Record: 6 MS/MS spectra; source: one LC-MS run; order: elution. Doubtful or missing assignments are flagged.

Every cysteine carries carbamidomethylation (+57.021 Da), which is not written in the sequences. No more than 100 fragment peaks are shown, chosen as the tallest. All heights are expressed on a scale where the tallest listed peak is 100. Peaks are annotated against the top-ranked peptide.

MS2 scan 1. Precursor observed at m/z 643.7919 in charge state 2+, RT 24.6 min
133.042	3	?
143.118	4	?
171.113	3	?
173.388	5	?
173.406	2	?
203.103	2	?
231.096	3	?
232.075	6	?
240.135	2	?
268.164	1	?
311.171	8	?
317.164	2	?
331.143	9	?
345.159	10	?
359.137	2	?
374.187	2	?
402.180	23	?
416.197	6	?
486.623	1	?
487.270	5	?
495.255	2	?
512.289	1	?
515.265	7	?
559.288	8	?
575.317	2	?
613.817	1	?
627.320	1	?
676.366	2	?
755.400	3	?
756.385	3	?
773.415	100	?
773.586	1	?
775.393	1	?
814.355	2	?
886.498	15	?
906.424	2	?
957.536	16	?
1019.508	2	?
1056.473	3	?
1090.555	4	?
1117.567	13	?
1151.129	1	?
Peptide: no reliable match
Several fragments fit a peptide of similar m/z: AVCAIPTNSLNK, 2+, precursor 644.34. Ions: 171.113 = b2 | 331.143 = b3 | 402.180 = b4 | 515.265 = b5 | 575.317 = y5 | 676.366 = y6 | 773.415 = y7 | 886.498 = y8 | 957.536 = y9 | 1117.567 = y10

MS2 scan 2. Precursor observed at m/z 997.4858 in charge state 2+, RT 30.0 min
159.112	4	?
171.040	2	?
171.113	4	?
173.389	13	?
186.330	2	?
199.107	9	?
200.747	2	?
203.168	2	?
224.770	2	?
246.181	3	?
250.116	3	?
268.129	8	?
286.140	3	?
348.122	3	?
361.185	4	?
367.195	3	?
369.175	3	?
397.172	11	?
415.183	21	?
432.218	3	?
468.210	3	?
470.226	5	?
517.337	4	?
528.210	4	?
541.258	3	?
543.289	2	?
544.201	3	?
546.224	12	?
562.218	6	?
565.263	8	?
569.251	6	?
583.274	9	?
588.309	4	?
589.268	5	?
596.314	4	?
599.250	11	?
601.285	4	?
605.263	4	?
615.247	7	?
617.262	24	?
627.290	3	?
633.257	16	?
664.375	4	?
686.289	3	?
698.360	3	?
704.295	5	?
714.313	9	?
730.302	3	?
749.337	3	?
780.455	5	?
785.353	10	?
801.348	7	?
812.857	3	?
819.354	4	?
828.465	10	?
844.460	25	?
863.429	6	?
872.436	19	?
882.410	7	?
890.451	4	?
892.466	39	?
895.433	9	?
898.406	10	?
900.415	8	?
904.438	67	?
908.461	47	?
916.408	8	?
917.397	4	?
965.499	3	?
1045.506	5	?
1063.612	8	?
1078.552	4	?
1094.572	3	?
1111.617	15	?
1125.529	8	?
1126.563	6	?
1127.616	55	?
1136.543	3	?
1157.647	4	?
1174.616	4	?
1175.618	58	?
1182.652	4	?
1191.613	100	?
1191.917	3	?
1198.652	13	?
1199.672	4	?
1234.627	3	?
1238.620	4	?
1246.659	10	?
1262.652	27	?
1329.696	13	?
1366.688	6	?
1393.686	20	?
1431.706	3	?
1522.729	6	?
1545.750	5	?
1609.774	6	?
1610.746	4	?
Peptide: unidentified

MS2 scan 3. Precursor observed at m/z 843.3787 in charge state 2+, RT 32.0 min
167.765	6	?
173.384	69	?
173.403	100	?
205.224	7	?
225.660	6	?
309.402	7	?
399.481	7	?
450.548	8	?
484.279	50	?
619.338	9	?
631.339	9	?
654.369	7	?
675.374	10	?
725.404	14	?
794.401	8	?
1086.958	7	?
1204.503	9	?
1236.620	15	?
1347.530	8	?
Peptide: unknown

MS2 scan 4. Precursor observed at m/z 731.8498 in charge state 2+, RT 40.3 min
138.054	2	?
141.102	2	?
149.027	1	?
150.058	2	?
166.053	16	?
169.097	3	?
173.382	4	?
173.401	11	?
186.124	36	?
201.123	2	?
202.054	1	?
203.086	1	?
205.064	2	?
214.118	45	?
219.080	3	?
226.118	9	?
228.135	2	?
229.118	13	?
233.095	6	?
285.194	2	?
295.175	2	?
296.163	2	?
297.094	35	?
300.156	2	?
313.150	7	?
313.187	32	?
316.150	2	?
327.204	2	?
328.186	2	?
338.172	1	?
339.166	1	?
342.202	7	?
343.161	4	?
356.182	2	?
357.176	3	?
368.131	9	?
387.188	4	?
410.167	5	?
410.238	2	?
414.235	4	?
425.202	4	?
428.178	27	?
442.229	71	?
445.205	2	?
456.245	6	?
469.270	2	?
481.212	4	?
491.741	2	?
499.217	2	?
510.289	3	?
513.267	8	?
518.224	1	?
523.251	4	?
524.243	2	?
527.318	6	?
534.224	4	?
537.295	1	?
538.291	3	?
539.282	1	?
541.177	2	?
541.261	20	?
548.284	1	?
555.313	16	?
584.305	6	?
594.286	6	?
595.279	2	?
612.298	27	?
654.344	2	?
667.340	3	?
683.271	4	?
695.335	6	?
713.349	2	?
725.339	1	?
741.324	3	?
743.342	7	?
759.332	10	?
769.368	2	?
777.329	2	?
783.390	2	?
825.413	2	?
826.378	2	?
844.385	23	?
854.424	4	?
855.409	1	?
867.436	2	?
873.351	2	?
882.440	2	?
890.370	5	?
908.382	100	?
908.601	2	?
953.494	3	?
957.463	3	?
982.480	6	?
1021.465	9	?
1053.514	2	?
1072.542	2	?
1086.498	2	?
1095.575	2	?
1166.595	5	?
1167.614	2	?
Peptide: unidentified

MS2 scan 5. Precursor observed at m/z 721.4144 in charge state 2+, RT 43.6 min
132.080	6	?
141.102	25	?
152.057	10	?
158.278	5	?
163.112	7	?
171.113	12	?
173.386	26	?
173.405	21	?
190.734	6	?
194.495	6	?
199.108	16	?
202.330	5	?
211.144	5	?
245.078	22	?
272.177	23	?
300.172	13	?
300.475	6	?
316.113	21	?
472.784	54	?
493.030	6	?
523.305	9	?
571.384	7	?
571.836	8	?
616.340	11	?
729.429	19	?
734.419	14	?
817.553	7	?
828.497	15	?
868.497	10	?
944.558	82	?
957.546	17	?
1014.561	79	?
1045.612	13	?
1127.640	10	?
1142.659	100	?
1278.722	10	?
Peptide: no confident match

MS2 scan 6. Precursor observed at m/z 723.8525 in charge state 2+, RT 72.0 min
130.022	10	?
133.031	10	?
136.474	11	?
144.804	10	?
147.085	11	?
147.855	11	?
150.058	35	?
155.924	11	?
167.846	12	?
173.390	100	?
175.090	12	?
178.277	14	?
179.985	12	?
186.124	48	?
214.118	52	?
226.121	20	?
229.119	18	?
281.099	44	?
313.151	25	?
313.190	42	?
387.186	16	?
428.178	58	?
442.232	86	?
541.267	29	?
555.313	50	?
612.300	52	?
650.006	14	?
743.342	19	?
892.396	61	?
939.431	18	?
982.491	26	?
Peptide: no reliable match

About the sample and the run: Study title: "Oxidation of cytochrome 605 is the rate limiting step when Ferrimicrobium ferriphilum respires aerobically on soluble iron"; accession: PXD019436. Sample organism: Ferrimicrobium acidiphilum DSM 19497. The sample: run type: fraction series; strain: DSM 19497; material: cells; fraction: basic reverse phase fraction 08. Enzymatic digestion was performed using trypsin. Peptides were fragmented with HCD and the spectra were recorded on Orbitrap Fusion.